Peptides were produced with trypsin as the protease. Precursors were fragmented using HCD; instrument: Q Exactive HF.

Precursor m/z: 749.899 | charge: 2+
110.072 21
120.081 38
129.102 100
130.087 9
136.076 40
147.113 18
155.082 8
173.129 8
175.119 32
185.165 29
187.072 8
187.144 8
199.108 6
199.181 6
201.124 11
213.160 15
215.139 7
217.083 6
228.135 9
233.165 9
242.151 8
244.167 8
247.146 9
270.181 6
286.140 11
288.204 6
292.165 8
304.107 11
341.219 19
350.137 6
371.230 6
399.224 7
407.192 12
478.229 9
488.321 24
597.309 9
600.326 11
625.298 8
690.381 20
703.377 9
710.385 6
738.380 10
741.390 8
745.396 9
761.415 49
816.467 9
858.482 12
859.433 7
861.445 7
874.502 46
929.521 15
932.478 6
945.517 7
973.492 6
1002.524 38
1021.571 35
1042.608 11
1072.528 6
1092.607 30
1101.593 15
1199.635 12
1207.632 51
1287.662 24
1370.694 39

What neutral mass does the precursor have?
1497.783 Da, calculated as (m/z − 1.00728) × 2.

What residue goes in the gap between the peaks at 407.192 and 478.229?
Gap of 71.037 observed, consistent with residue mass 71.037 for alanine (A).

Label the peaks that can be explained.
175.119 y1 | 288.204 y2 | 488.321 y4 | 690.381 y6 | 761.415 y7 | 874.502 y8 | 1021.571 y9 | 1092.607 y10 | 1207.632 y11 | 1370.694 y12 | 292.165 b2 | 407.192 b3 | 478.229 b4 | 625.298 b5 | 738.380 b6 | 710.385 a6 | 741.390 parent-NH3++ | 173.129 internal-SL-CO | 187.072 internal-DA | 201.124 internal-SL | 350.137 internal-YDA | 120.081 imm F | 136.076 imm Y

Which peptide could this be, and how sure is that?
KYDAFLASDSLIR
P(correct): 99%
Probable second peptide in the scan: TDLQLALNTAQVGR, 2+, precursor 750.41. Ions: 217.083 b2 | 745.396 y7 | 858.482 y8 | 929.521 y9 | 1042.608 y10